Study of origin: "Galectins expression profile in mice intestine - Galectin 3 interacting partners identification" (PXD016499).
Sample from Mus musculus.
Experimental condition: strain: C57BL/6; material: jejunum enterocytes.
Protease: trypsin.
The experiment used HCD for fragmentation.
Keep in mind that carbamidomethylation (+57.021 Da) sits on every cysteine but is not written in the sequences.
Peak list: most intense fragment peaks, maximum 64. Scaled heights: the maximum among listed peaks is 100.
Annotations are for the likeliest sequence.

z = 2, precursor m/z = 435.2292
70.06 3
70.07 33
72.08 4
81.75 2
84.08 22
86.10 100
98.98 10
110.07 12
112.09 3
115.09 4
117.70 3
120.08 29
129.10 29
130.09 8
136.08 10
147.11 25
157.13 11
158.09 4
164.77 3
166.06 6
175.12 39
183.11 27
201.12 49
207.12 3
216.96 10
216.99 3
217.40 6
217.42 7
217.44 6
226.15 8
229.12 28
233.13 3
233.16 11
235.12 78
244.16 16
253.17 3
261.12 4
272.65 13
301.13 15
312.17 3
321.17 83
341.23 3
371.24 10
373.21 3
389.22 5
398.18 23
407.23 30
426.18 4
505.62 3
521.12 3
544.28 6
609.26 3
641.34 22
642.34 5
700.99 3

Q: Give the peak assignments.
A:
86.10 immonium L/I
321.17 y5²⁺
235.12 int(PH)
201.12 a2
70.07 immonium P
407.23 y3
129.10 y1-H2O
229.12 b2
147.11 y1
398.18 int(PHY)
641.34 y5
84.08 immonium K-NH3
244.16 y2
301.13 int(HY)
272.65 y4²⁺
110.07 immonium H
136.08 immonium Y
130.09 y1-NH3
226.15 y2-H2O
544.28 y4
389.22 y3-H2O
261.12 int(YP)
233.13 int(YP-CO)
207.12 int(PH-CO)

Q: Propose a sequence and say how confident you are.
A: LDPHYPK
Estimated probability: 99%